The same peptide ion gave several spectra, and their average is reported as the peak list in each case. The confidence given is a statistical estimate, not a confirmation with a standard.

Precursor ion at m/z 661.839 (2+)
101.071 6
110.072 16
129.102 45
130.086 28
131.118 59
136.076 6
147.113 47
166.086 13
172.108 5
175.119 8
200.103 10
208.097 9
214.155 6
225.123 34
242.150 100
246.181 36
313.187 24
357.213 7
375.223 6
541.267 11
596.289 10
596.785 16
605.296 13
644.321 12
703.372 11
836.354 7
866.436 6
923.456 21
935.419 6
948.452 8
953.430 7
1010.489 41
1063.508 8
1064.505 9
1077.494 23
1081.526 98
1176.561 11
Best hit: IQASGYGRDEVK (firm)
Elemental formula: C56H91N17O20
Bonds covered: 9 of 11
Source protein: Acetolactate synthase isozyme 3 small subunit (ilvH, P00894)
Residues whose order the peaks leave open: G7-D9
Interpreted peaks:
b2+: 242.15
y10+: 1081.53
y1+: 147.11
y1-H2O+: 129.10
y9+: 1010.49
y2+: 246.18
b2-NH3+: 225.12
y1-NH3+: 130.09
b3+: 313.19
b10+: 1077.49
y8+: 923.46
y11-NH3++: 596.79
y11++: 605.30
b11+: 1176.56
y6+: 703.37
y10++: 541.27
y11-H2O++: 596.29
int. QA: 200.10
y10-NH3+: 1064.51
y10-H2O+: 1063.51
b9+: 948.45
y3-H2O+: 357.21
y7+: 866.44
a2+: 214.16
y3+: 375.22
immonium Y: 136.08
immonium Q: 101.07
int. QA-CO: 172.11

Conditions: Sample species: Escherichia coli. How were the ions fragmented? By HCD.